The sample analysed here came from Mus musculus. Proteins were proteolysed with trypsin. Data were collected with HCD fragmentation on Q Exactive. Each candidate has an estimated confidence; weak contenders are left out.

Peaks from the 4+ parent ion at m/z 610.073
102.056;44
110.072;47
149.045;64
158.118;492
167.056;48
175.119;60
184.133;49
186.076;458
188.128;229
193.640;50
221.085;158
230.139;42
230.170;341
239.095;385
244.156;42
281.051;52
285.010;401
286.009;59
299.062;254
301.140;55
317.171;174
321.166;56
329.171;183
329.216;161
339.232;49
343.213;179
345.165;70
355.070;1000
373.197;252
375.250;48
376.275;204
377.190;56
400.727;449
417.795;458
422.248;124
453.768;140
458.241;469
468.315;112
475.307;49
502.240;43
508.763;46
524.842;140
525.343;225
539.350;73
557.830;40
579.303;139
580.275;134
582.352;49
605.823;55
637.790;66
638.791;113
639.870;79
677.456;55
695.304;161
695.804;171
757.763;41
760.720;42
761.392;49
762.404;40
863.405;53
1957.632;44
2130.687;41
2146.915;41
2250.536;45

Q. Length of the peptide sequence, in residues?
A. It contains 15 residues.

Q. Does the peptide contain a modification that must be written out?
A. Modified: yes (a TMT 6/10/11-plex tag on the N-terminus, a TMT 6/10/11-plex tag on K14 and a TMT 6/10/11-plex tag on K15).

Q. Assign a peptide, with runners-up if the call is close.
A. (+229.16)-RVAEDDEDDDVDTK(+229.16)K(+229.16) (0.99)

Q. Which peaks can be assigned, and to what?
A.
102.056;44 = Imm-E
110.072;47 = unassigned
149.045;64 = unassigned
158.118;492 = unassigned
167.056;48 = unassigned
175.119;60 = unassigned
184.133;49 = unassigned
186.076;458 = unassigned
188.128;229 = unassigned
193.640;50 = b1++
221.085;158 = unassigned
230.139;42 = unassigned
230.170;341 = cleaved tag
239.095;385 = unassigned
244.156;42 = unassigned
281.051;52 = unassigned
285.010;401 = unassigned
286.009;59 = unassigned
299.062;254 = unassigned
301.140;55 = unassigned
317.171;174 = unassigned
321.166;56 = unassigned
329.171;183 = unassigned
329.216;161 = unassigned
339.232;49 = unassigned
343.213;179 = b4++
345.165;70 = unassigned
355.070;1000 = unassigned
373.197;252 = unassigned
375.250;48 = unassigned
376.275;204 = y1
377.190;56 = unassigned
400.727;449 = b5++
417.795;458 = y3++
422.248;124 = unassigned
453.768;140 = unassigned
458.241;469 = b6++
468.315;112 = b2-NH3
475.307;49 = y4++
502.240;43 = unassigned
508.763;46 = unassigned
524.842;140 = y5++
525.343;225 = unassigned
539.350;73 = b3-NH3
557.830;40 = unassigned
579.303;139 = unassigned
580.275;134 = b8++
582.352;49 = y6++
605.823;55 = parent-NH3++++
637.790;66 = b9++
638.791;113 = unassigned
639.870;79 = y7++
677.456;55 = unassigned
695.304;161 = b10++
695.804;171 = b10++ M+1
757.763;41 = unassigned
760.720;42 = unassigned
761.392;49 = unassigned
762.404;40 = unassigned
863.405;53 = unassigned
1957.632;44 = unassigned
2130.687;41 = unassigned
2146.915;41 = unassigned
2250.536;45 = unassigned